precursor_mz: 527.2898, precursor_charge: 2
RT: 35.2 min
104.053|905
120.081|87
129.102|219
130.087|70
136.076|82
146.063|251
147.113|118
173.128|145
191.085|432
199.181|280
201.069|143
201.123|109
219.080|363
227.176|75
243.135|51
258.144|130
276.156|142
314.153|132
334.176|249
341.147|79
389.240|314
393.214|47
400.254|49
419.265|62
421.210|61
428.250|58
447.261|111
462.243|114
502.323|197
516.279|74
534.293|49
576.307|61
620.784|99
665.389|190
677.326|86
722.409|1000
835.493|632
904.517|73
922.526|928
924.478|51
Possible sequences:
1. MSLGYLLEK, 99%
Mods: none
Chemical formula: C48H80N10O14S
Calculated mass: 1052.5576 Da
Precursor error: +7.0 ppm
Cleavages seen: 8 of 8
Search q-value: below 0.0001
Protein: Putative membrane protein (Celly_3118, F0RDY0)
Location: 283-291
Organism: Cellulophaga lytica
Neutral mass: 1052.565 Da
Order taken from the database: none
Annotated peaks: 104.053 imm M; 129.102 y1-H2O; 130.087 y1-NH3; 136.076 imm Y; 147.113 y1; 173.128 internal SL-CO; 191.085 a2; 199.181 internal LL-CO; 201.069 b2-H2O; 201.123 internal SL; 219.080 b2; 227.176 internal LL; 243.135 internal LE; 258.144 y2-H2O; 276.156 y2; 314.153 b3-H2O; 334.176 internal LGY; 389.240 y3; 421.210 internal SLGY; 447.261 internal LGYL; 502.323 y4; 665.389 y5; 722.409 y6; 835.493 y7; 904.517 y8-H2O; 922.526 y8

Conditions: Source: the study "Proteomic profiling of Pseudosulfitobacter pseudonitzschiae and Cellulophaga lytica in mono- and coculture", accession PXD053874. The study covers Cellulophaga lytica and Pseudosulfitobacter pseudonitzschiae. Cells harvested from RMAR agar plates, lysed in SDS/DTT buffer by sonication, digested using protein aggregation capture on microparticles; nano-LC (nLC1000) Orbitrap Exploris 480 data-dependent MS/MS, label-free quantification with MaxQuant. Sample details: material: cells from agar colonies; medium: RMAR agar (1.2% agar). The proteins were cleaved with trypsin. Fragmentation: HCD; instrument: Orbitrap Exploris 480.